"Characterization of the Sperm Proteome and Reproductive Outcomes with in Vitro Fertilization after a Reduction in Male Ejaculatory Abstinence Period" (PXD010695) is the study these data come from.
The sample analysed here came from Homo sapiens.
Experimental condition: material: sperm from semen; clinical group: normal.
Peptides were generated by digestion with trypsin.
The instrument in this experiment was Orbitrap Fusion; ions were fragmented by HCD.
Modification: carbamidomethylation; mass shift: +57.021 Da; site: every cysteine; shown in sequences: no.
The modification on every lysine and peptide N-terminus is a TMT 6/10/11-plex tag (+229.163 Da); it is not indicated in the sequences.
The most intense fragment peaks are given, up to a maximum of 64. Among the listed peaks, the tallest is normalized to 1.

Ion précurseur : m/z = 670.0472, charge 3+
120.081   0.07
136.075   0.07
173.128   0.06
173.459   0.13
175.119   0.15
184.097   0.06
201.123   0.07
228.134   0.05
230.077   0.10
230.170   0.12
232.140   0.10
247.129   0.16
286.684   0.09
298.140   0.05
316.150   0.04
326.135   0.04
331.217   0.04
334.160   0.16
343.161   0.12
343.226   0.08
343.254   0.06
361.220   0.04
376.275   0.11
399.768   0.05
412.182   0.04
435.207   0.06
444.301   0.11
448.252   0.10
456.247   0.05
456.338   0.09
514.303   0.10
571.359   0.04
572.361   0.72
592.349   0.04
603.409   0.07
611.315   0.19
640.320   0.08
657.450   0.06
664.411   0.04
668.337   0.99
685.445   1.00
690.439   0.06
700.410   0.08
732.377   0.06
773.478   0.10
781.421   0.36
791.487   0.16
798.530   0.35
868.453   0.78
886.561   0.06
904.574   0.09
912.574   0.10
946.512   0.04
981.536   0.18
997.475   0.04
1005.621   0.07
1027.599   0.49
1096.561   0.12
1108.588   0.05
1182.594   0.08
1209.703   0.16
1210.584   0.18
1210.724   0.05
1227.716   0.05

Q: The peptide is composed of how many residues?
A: The peptide has 16 residues.

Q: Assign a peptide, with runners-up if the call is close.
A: TLQLLNDLSIGYSSVR
ID confidence: confident, 99%
Close rivals: -

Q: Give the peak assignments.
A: Imm-Y = 136.075, int LS-CO = 173.128, y1 = 175.119, int LS = 201.123, int LN = 228.134, int ND = 230.077, tag ion = 230.170, int DLS-H2O = 298.140, int DLS = 316.150, b1 = 331.217, int LND = 343.161, y3 = 361.220, b2 = 444.301, y4 = 448.252, int LLND = 456.247, b3 = 572.361, y5 = 611.315, a4 = 657.450, y6 = 668.337, b4 = 685.445, y7 = 781.421, b5 = 798.530, y8 = 868.453, b6 = 912.574, y9 = 981.536, b7 = 1027.599, y10 = 1096.561, b9-H2O = 1209.703, b9 = 1227.716

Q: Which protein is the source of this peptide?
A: Exportin-7 (XPO7, Q9UIA9), residues 613 to 628.

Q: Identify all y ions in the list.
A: y1, y3, y4, y5, y6, y7, y8, y9 and y10.

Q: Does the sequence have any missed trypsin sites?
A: Zero.